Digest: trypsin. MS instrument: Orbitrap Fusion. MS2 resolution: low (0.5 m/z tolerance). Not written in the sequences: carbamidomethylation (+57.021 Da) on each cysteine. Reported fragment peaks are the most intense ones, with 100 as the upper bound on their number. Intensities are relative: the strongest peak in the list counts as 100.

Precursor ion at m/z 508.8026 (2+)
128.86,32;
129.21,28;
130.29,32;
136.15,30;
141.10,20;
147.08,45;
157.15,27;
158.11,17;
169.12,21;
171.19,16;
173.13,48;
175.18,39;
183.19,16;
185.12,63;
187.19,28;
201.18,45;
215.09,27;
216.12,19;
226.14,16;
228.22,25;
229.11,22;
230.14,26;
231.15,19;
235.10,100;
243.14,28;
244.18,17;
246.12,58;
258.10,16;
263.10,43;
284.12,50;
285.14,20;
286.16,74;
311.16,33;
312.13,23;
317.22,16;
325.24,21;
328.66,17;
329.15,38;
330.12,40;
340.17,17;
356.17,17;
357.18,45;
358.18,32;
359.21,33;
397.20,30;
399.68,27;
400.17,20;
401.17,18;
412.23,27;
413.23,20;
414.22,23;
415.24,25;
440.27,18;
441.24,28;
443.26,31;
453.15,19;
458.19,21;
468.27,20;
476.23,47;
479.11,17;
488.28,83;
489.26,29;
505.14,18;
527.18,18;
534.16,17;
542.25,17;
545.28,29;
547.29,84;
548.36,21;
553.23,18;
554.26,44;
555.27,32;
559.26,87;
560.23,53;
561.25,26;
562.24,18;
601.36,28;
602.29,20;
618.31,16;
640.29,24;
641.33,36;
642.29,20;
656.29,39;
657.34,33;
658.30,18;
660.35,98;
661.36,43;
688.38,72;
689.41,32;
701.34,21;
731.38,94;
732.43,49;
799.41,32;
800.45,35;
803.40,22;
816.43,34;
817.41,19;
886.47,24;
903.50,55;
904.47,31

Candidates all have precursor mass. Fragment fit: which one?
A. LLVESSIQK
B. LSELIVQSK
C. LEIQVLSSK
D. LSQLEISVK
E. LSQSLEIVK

E
b and y ions matched to peaks: 4 for A, 7 for B, 5 for C, 7 for D and 12 for E.

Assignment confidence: firm
Peak assignments: y4 488.28 | y6 688.38 | y2 246.12 | y8 903.50 | a2 173.13 | y1 147.08 | b2 201.18 | b3 329.15 | y7 816.43 | b3-H2O 311.16 | y3 359.21 | y6 iso1 689.41 | y8 iso1 904.47 | y4 iso1 489.26 | y5 601.36 | b6-H2O 640.29 | y8-NH3 886.47 | y7 iso1 817.41